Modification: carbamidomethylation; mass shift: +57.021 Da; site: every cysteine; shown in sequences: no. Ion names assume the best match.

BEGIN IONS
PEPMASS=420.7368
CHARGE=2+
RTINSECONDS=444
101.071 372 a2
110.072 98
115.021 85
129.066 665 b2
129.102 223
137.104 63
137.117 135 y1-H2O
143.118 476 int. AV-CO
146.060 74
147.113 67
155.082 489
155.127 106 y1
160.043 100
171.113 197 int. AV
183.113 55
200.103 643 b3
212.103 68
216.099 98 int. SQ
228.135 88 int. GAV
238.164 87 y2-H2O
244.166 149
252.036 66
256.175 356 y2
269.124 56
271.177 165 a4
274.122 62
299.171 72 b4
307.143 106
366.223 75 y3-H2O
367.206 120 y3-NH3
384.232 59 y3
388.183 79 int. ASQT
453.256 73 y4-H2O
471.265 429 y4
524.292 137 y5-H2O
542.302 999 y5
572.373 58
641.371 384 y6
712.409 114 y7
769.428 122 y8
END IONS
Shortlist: {"AGAVASQTK[Label:13C(6)15N(2)]": "99%"}
Mods: a heavy SILAC label on K9
Elemental formula: C28[13C]6H61N9[15N]2O13
Theoretical neutral mass: 839.4592 Da
Error: -0.2 ppm
Explained intensity: 77%
Stretches of unproven order: none

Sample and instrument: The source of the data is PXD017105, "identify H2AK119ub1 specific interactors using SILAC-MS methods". Sample from Homo sapiens. Recorded for this sample: strain: HEK293T; material: nuclear extract pull-down; extract: mononucleosome pull-down, in-gel digest; bait: H2AK119ub1 mononucleosome and unmodified H2A mononucleosome mixed. For digestion, trypsin was used. Acquired on Q Exactive with HCD.